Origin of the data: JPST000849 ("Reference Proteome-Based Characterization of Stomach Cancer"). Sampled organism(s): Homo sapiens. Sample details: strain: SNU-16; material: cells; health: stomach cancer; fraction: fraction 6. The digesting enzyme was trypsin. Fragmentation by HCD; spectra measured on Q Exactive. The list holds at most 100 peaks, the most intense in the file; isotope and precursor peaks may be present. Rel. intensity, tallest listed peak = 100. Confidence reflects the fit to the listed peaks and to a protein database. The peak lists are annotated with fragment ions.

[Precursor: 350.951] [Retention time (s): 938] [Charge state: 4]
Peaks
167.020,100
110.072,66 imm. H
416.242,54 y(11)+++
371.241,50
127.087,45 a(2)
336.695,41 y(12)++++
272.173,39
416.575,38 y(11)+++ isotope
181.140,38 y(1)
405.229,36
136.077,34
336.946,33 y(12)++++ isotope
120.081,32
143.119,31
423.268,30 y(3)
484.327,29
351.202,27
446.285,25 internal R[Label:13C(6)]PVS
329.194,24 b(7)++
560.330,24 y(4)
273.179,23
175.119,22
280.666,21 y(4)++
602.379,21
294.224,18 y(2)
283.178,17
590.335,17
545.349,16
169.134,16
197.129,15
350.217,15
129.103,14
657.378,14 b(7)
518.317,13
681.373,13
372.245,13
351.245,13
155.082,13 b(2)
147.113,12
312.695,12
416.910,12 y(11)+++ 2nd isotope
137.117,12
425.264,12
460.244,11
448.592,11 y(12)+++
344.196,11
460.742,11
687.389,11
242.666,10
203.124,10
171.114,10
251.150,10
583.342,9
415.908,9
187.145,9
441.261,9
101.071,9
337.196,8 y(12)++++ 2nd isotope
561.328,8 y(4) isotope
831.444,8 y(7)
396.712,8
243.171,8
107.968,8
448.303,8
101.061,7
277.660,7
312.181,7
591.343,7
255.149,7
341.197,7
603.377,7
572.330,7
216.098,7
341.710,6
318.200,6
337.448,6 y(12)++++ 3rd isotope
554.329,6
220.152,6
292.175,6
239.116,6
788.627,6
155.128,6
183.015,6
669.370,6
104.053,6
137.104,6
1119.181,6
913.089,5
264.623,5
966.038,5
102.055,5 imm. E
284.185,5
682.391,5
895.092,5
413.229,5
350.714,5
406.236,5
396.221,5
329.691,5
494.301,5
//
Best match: GPGR[Label:13C(6)]PVSSPHELR[Label:13C(6)]
Certainty: 99%
Calculated monoisotopic mass: 1399.7723 Da; Backbone bonds with an ion: 8 of 12; Species: Homo sapiens; Observed mass: 1399.775 Da; Order taken from the database: G3-V6, S8-P9